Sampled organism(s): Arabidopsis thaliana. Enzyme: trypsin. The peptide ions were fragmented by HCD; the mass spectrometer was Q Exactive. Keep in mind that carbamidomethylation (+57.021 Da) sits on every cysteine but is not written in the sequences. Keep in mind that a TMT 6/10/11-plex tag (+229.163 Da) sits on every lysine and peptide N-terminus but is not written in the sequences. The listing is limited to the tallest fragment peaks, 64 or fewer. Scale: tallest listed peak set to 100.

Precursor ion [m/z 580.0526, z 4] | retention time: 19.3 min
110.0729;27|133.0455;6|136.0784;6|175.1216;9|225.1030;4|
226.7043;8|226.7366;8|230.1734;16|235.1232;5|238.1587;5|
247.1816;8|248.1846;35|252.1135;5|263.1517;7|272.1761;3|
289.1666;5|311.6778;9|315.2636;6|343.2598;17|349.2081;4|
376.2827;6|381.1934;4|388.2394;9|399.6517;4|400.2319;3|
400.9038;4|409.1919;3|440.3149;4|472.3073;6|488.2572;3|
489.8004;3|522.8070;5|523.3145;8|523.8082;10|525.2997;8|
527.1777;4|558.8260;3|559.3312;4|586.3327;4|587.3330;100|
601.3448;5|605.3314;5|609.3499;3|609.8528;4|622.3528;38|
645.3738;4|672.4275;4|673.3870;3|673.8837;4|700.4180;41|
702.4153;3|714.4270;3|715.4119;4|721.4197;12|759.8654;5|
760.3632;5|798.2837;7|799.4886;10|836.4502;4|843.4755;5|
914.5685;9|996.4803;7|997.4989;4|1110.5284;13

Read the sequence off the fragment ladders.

The precursor sits at m/z 580.0526 with charge 4+, so the neutral mass is 2316.181 Da.

Starting from water plus a proton (19.018), the y series reads from the C-terminus:
y1 175.1216: +156.1038 = R
y2 289.1666: +114.0450 = N
y3 388.2394: +99.0728 = V
y4 525.2997: +137.0603 = H
y5 622.3528: +97.0531 = P
y6 721.4197: +99.0669 = V
y7 836.4502: +115.0305 = D
y8 996.4803: +160.0301 = C(+57.02)
y9 1110.5284: +114.0481 = N
Gap from the last y ion to MH+: 1206.66 = a gap, left open

With a proton (1.007) as the starting point, the b ladder from the N-terminus reads:
b1 343.2598: +342.2525 = L/I with the terminal +229.16
b2 472.3073: +129.0475 = E
b3 587.3330: +115.0257 = D
b4 700.4180: +113.0850 = L/I
b5 799.4886: +99.0706 = V

Given the precursor mass, the b ion at 799.4886 and the y ion at 1110.5284 break bonds that are 408.18 apart: a gap, left open

Reading, N- to C-terminus: LEDLV[408.18]NCDVPHVNR (unresolved stretches are given as masses). Each L may be isoleucine.

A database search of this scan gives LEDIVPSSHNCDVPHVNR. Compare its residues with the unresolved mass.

PSSH weighs 408.176, for the gap of 408.18.
Its calculated mass is 2316.148 Da, and the precursor gives 2316.181.

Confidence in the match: 99%
Fragment annotation:
* 175.1216 = y1
* 289.1666 = y2
* 388.2394 = y3
* 525.2997 = y4
* 263.1517 = y4++
* 622.3528 = y5
* 311.6778 = y5++
* 721.4197 = y6
* 836.4502 = y7
* 996.4803 = y8
* 1110.5284 = y9
* 759.8654 = y13++
* 343.2598 = b1
* 472.3073 = b2
* 587.3330 = b3
* 700.4180 = b4
* 799.4886 = b5
* 605.3314 = y5-NH3
* 315.2636 = a1
* 559.3312 = a3
* 672.4275 = a4
* 225.1030 = int. SH
* 235.1232 = int. PH
* 252.1135 = int. HN
* 409.1919 = int. PSSH
* 527.1777 = int. HNCD
* 110.0729 = immonium H
* 133.0455 = immonium C(cam)
* 230.1734 = tag ion
* 760.3632 = y13++ isotope
* 997.4989 = y8 isotope